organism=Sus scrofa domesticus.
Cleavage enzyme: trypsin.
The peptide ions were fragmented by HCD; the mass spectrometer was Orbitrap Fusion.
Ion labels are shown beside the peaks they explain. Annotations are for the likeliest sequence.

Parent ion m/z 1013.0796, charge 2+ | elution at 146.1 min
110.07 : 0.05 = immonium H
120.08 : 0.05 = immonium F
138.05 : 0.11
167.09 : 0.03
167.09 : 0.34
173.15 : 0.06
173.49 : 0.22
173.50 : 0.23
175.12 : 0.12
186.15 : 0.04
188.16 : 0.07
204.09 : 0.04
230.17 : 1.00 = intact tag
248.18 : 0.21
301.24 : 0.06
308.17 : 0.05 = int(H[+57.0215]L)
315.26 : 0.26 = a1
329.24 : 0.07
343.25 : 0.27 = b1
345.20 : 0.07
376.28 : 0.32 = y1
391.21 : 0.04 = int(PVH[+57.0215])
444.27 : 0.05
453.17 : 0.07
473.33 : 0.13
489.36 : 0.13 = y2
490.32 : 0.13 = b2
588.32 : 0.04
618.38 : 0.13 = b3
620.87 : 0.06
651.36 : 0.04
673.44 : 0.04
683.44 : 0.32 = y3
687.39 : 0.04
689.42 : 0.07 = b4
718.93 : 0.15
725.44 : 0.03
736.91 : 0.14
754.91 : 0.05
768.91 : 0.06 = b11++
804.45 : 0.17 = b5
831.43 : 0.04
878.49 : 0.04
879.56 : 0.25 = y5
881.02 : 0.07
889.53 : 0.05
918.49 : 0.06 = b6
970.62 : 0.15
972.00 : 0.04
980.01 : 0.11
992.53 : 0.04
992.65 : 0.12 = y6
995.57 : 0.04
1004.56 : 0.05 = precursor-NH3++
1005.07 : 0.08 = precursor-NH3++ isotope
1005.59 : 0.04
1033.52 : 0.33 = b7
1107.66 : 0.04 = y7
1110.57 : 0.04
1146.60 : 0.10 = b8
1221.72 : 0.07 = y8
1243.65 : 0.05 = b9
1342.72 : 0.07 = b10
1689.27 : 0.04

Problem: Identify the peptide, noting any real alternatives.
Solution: [+229.1629]-IFQADNDLPVH[+57.0215]LK[+229.1629] (0.90)

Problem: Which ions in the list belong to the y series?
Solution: y1, y2, y3, y5, y6, y7 and y8.

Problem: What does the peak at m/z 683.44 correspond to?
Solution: Peak at m/z 683.44, assigned y3: the last 3 residues (HLK), charge 1+.

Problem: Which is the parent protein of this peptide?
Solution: Cytochrome c oxidase subunit 7A1, mitochondrial (COX7A1, Q8SPJ9), residues 32 to 44; number of other genes with the same peptide: 2.

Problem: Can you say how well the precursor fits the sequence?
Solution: Theory gives m/z 1013.0803; the error is then -0.7 ppm.